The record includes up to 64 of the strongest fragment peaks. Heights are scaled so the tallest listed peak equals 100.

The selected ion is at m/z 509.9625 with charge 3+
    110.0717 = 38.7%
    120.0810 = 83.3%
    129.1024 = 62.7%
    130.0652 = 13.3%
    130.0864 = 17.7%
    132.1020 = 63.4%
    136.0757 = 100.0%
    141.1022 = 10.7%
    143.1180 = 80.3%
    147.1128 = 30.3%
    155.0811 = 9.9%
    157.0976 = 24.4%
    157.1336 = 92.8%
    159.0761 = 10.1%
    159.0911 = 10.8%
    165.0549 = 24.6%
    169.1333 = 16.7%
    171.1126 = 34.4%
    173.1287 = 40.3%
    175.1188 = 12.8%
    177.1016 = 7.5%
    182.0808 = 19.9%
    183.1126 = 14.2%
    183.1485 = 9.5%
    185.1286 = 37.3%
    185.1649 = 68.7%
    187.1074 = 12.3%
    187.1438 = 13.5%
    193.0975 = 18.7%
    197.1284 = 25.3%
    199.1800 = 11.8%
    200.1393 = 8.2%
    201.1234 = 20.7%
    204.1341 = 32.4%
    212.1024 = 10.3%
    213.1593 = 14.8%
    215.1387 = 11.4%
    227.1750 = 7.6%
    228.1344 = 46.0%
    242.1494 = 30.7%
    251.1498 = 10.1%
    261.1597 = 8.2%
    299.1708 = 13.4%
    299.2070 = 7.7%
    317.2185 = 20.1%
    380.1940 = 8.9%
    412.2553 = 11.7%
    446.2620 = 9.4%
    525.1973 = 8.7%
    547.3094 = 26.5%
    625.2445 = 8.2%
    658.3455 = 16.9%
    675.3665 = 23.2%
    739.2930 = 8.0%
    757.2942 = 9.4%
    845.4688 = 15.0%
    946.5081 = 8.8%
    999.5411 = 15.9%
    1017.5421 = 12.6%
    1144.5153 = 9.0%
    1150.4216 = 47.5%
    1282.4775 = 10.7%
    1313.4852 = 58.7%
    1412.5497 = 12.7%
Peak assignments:
y1+ +K: 147.1128
y2+ +G: 204.1341
y3+ +L: 317.2185
y4+ +E: 446.2620
y5+ +T: 547.3094
y6+ +Q: 675.3665
y8+ +GL: 845.4688
b2+ +AL: 185.1286
b3+ +G: 242.1494
b5+ +VA: 412.2553
y1-H2O+: 129.1024
y1-NH3+: 130.0864
y2-NH3+: 187.1074
y3-H2O+: 299.2070
y6-NH3+: 658.3455
y10-H2O+: 999.5411
a2+: 157.1336
internal-GVA: 228.1344
internal-GLQ: 299.1708
Matches: {"ALGVAVATGLQTELGK": 0.99}
Modified residues: none; Molecular formula: C67H118N18O22; Calculated mass: 1526.8668 Da; Precursor mass error: -0.7 ppm; Matched intensity: 33%; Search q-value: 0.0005; Protein: Sarcoplasmic/endoplasmic reticulum calcium ATPase 3 (Atp2a3, Q64518); Protein's organism: Mus musculus; Order not fixed by the main ion series: A1-L2, V4-A5, V6-T8, G9-L10

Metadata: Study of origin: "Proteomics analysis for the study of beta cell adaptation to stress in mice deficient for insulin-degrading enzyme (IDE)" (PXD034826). Taxon: Mus musculus. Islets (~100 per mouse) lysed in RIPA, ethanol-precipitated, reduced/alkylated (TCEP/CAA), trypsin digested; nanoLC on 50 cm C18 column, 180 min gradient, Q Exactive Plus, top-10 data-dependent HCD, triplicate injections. The protease here was trypsin. Processing: isotope clusters collapsed and converted to charge 1; other peaks left as measured.